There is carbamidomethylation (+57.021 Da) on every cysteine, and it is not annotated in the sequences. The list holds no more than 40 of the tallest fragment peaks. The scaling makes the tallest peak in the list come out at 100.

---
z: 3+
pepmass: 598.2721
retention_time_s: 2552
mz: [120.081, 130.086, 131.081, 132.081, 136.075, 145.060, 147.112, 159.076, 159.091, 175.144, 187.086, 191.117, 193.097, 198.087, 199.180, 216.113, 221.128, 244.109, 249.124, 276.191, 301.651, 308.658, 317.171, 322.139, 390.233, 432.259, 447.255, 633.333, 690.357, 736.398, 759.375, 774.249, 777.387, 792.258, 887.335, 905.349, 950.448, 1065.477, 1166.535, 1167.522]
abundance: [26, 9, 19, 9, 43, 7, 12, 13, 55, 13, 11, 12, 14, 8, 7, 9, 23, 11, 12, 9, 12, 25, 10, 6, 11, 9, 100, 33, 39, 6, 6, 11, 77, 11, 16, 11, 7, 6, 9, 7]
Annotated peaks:
- 159.09: W immonium
- 136.08: Y immonium
- 120.08: F immonium
- 131.08: a2
- 159.08: b2
- 147.11: y1
- 1166.54: y9
- 130.09: y1-NH3
- 432.26: y3
- 198.09: b3-H2O
- 950.45: y7
- 322.14: internal GYT
- 1065.48: y8
Suggested sequence: ASGYTFTDYSMHWVK
Chance of being right: 0.90
Mods: none; Matched intensity: 30%; Measured neutral mass: 1791.794 Da; Residues whose order the peaks leave open: A1-S2, G3-F6, Y9-H12, W13-V14

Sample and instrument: The specimen is from Mus musculus. sEVs isolated by ultracentrifugation with an iodixanol cushion; urea lysis, reduction and alkylation, acetone precipitation, trypsin digestion, C18 desalting; label-free LC-MS/MS on a Q Exactive HF. The sample: material: prostate tissue small extracellular vesicles; extract: ultracentrifugation with iodixanol density cushion. The proteins underwent trypsin digestion. MS instrument: Q Exactive HF | fragmentation: HCD.